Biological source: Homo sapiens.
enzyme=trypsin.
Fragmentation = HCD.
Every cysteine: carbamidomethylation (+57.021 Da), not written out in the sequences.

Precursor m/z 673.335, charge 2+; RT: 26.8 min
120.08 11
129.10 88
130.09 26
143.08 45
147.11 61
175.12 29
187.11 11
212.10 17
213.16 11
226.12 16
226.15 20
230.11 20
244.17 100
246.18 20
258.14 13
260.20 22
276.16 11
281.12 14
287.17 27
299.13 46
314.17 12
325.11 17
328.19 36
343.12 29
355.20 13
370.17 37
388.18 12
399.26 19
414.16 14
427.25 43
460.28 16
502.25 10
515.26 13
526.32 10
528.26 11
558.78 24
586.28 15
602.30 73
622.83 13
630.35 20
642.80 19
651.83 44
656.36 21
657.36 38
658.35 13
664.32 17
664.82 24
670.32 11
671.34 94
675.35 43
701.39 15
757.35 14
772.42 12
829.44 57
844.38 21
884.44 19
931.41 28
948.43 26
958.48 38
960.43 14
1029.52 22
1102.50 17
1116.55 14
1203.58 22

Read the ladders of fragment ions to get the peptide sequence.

At charge 2+, a precursor m/z of 673.335 gives a neutral mass of 1344.655 Da.

Here is the y series, read from the C-terminus and starting from water plus a proton (19.018):
y1 147.11: +128.09 = K
y2 244.17: +97.06 = P
y4 502.25: +258.08 = a mass that would fit E + E
y5 630.35: +128.10 = K
y6 701.39: +71.04 = A
y7 772.42: +71.03 = A
y8 829.44: +57.02 = G
y9 958.48: +129.04 = E
y10 1029.52: +71.04 = A
y11 1116.55: +87.03 = S
y12 1203.58: +87.03 = S
Spacing between the final y ion and MH+: 142.08 = a mass that would fit A + A

With a proton (1.007) as the starting point, the b ladder from the N-terminus reads:
b ion 143.08: +142.07 = a mass that would fit A + A
b ion 230.11: +87.03 = S
b ion 388.18: +158.07 = perhaps A + S, or G + T (order unknown)
b ion 1102.50: +714.32 = an open gap
(MH+ - H2O) less the final b ion: 225.15 = perhaps K + P (order unknown)

So far the sequence reads {142.07}SSAEGAAK{258.08}PK, with masses in place of the unread parts.

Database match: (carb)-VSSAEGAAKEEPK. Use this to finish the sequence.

(carb)-V weighs 142.074, for the gap of 142.07.
EE weighs 258.085, for the gap of 258.08.
The peptide's calculated mass is 1344.652 Da.

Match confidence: strong
Peak labels:
- 147.11: y1
- 244.17: y2
- 502.25: y4
- 630.35: y5
- 701.39: y6
- 772.42: y7
- 829.44: y8
- 958.48: y9
- 1029.52: y10
- 1116.55: y11
- 558.78: y11^2
- 1203.58: y12
- 602.30: y12^2
- 143.08: b1
- 230.11: b2
- 388.18: b4
- 1102.50: b11
- 129.10: y1-H2O
- 130.09: y1-NH3
- 226.15: y2-H2O
- 355.20: y3-H2O
- 212.10: b2-H2O
- 299.13: b3-H2O
- 370.17: b4-H2O
- 664.82: prec-NH3^2
- 258.14: internal-KE